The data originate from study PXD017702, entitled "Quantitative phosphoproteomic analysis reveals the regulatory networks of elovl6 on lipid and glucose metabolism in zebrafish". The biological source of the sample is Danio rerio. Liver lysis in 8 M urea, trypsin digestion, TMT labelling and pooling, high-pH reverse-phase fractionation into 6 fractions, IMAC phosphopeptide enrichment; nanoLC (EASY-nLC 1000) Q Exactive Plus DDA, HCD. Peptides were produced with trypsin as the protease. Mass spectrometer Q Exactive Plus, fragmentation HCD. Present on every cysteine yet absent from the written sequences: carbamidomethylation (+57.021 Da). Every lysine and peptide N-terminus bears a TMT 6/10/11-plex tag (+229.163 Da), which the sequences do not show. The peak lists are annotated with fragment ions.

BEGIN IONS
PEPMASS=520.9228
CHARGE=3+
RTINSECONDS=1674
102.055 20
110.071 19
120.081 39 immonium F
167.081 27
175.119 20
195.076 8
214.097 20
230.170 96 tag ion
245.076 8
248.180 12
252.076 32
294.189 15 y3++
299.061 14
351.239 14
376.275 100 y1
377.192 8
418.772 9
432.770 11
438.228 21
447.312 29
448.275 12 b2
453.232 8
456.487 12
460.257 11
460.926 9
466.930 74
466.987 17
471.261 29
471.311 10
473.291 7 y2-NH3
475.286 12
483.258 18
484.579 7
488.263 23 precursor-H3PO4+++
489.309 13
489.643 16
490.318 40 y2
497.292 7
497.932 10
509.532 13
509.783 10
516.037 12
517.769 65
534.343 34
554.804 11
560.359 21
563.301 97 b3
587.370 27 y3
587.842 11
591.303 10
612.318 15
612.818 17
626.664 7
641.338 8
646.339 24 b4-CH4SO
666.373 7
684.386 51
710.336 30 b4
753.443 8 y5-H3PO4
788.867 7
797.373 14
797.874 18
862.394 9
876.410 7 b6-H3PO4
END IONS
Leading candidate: FADM(ox)PS(ph)PNK
How sure: firm
Mods: oxidation on M4 and phosphorylation on S6
Mass error: +0.3 ppm
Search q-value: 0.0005
Protein match: WW domain-binding protein 11 (wbp11, Q6P0D5)
Organism: Danio rerio
Precursor neutral mass: 1559.747 Da